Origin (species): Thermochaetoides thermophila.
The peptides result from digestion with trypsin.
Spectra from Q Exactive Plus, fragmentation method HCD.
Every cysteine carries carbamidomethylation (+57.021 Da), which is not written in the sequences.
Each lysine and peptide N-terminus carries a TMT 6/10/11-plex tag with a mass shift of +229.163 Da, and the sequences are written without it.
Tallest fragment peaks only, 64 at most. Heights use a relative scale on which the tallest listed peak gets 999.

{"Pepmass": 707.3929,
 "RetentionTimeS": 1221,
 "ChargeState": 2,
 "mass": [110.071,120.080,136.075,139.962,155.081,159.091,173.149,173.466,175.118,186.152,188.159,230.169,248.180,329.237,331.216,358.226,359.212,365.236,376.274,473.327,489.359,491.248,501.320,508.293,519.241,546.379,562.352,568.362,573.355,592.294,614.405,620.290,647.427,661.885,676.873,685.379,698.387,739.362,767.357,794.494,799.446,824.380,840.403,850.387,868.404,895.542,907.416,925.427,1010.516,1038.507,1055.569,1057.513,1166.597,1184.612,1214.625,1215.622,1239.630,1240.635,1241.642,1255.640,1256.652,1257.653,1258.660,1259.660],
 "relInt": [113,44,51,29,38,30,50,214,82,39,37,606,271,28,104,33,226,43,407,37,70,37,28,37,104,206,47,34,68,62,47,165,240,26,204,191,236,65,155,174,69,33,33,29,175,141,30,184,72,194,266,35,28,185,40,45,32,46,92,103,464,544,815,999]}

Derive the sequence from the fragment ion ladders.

The neutral mass of the precursor (m/z 707.3929, 2+) is 1412.771 Da.

From a start of water plus a proton (19.018), the y ions read from the C-terminal end:
y1 376.274: +357.256 = K(+229.16)
y2 489.359: +113.085 = L/I
y3 546.379: +57.020 = G
y4 647.427: +101.048 = T
y5 794.494: +147.067 = F
y6 895.542: +101.048 = T
y7 1055.569: +160.027 = C(+57.02)
Subtract the last y ion from the whole peptide (MH+): 358.21 = E with the terminal +229.16

Take a proton (1.007) as the start and read the b series from the N-terminus:
b1 359.212: +358.205 = E with the terminal +229.16
b2 519.241: +160.029 = C(+57.02)
b3 620.290: +101.049 = T
b4 767.357: +147.067 = F
b5 868.404: +101.047 = T
b6 925.427: +57.023 = G
b7 1038.507: +113.080 = L/I
MH+ minus water minus the last b ion: 357.26 = K(+229.16)

Result: ECTFTGLK, 1412.774 Da (calculated). The masses do not tell L from I, so that choice is not read from the ladders.

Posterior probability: 99%
What each peak is: 230.17 = cleaved tag | 376.27 = y1 | 1055.57 = y7 | 647.43 = y4 | 698.39 = precursor-H2O++ | 359.21 = b1 | 546.38 = y3 | 1038.51 = b7 | 925.43 = b6 | 868.40 = b5 | 794.49 = y5 | 620.29 = b3 | 767.36 = b4 | 895.54 = y6 | 331.22 = a1 | 519.24 = b2 | 1010.52 = a7 | 489.36 = y2 | 739.36 = a4 | 592.29 = a3 | 120.08 = imm. F | 491.25 = a2 | 840.40 = a5 | 907.42 = b6-H2O | 850.39 = b5-H2O